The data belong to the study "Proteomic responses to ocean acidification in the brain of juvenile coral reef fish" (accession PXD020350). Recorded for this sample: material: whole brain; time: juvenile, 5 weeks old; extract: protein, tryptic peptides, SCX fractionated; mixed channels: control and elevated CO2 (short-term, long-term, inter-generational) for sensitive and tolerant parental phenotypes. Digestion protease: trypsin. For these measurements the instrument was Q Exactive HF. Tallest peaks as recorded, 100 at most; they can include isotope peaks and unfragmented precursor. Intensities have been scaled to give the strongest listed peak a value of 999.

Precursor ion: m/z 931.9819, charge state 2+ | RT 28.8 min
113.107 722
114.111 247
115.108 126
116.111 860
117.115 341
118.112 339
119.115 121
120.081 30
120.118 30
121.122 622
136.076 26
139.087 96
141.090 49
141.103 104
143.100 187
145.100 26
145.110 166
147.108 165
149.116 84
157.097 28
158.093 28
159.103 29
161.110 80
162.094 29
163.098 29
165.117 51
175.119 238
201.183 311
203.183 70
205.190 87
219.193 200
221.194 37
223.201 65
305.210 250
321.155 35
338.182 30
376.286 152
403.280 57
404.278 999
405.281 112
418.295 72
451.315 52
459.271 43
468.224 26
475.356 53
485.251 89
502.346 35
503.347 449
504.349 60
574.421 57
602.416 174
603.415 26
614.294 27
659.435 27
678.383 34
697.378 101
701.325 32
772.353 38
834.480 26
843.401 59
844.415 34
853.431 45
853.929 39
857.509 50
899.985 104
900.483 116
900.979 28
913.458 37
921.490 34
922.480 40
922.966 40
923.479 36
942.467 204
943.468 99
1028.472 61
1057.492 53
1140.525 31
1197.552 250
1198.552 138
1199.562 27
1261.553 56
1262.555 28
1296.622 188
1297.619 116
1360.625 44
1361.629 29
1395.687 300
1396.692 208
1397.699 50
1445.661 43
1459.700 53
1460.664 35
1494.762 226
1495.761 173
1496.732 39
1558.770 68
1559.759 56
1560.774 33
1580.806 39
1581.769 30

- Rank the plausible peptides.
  {"[+304.2054]-VVVGM[+15.9949]DVAASEFYR": 0.99}

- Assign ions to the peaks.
  113.11 reporter; 114.11 reporter; 115.11 reporter; 116.11 reporter; 117.12 reporter; 118.11 reporter; 119.12 reporter; 120.12 reporter; 121.12 reporter; 136.08 imm. Y; 158.09 y1-NH3; 175.12 y1; 305.21 intact tag; 321.16 y2-NH3; 338.18 y2; 376.29 a1; 404.28 b1; 405.28 b1 13C; 468.22 y3-NH3; 475.36 a2; 485.25 y3; 503.35 b2; 504.35 b2 13C; 574.42 a3; 602.42 b3; 603.42 b3 13C; 614.29 y4; 659.44 b4; 701.33 y5; 772.35 y6; 843.40 y7; 899.99 p-CH4SO²⁺; 900.48 p-CH4SO²⁺ 13C; 900.98 p-CH4SO²⁺ 13C2; 921.49 b6; 922.97 p-H2O²⁺; 942.47 y8; 943.47 y8 13C; 1057.49 y9; 1140.53 y10-CH4SO; 1197.55 y11-CH4SO; 1198.55 y11-CH4SO 13C; 1199.56 y11-CH4SO 13C2; 1261.55 y11; 1262.56 y11 13C; 1296.62 y12-CH4SO; 1297.62 y12-CH4SO 13C; 1360.63 y12; 1361.63 y12 13C; 1395.69 y13-CH4SO; 1396.69 y13-CH4SO 13C; 1397.70 y13-CH4SO 13C2; 1459.70 y13